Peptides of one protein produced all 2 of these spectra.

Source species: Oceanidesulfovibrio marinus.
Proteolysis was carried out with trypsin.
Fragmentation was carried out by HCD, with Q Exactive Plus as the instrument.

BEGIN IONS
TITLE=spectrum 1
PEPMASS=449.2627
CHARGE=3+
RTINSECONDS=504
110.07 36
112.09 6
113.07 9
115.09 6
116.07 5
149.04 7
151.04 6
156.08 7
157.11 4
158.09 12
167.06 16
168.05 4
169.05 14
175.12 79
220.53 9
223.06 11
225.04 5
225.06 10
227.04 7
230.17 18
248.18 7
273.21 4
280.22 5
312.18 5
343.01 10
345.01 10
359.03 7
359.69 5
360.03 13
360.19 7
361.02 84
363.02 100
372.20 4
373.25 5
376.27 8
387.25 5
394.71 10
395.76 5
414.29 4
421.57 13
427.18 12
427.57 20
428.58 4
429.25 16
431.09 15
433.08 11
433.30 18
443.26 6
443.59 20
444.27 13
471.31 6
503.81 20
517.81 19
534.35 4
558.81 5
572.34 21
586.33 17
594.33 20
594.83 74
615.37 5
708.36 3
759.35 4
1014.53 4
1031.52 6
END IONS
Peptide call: (tmt)-K(tmt)GENFHR (secure, 98%)
Explained peaks:
- y1, 175.12
- immonium H, 110.07
- p-17^3+, 443.59
- b5^2+, 517.81
- intact tag, 230.17
- b6^2+, 586.33
- b4^2+, 444.27
- y1-17, 158.09
- immonium R-17, 112.09
- p-18^3+, 443.26
- b3^2+, 387.25
- y2, 312.18
- y1-18, 157.11
- y6, 759.35

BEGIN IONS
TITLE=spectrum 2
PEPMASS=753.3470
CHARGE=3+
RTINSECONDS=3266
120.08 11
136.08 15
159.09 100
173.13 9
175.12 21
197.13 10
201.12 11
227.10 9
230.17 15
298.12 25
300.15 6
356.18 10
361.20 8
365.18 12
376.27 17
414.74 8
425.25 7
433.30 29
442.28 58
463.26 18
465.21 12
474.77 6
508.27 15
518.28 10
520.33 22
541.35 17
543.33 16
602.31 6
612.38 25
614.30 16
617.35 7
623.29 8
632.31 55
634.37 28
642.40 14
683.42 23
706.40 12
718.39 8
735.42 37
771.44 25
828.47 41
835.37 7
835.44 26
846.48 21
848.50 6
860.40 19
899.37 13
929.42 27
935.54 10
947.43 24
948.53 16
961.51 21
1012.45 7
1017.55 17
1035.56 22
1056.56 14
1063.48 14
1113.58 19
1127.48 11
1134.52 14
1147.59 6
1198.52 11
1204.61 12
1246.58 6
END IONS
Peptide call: (tmt)-EEGSPMSIADLM(ox)EDFWR (secure, 99%)
Explained peaks:
- immonium W, 159.09
- b4, 632.31
- b7-18, 929.42
- b7, 947.43
- y1, 175.12
- b6, 860.40
- b4-18, 614.30
- y3, 508.27
- intact tag, 230.17
- y8-64, 1063.48
- y9-64, 1134.52
- y6, 899.37
- y8, 1127.48
- immonium F, 120.08
- y9, 1198.52
- y2, 361.20
- y4, 623.29
- y7, 1012.45
- y6-64, 835.37
- b10, 1246.58
- int. IAD, 300.15
Looks chimeric with: (tmt)-VVDVEGPMGWDYAAVPLGR, 3+, precursor 754.06. Ions: y4 442.28, y5 541.35, b3 543.33, y6 612.38, b4 642.40, y7 683.42, b5 771.44, b6 828.47, y8 846.48, y9 961.51, b8 1056.56, b9 1113.58, y10 1147.59, y11 1204.61

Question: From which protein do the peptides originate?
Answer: Hsp20/alpha crystallin family protein (DQK91_00595, A0A6P1ZPM8).

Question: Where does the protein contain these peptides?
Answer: EEGSPMSIADLMEDFWR (15-31), KGENFHR (93-99).

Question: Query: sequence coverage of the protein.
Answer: 16% coverage, from 24 of 150 residues.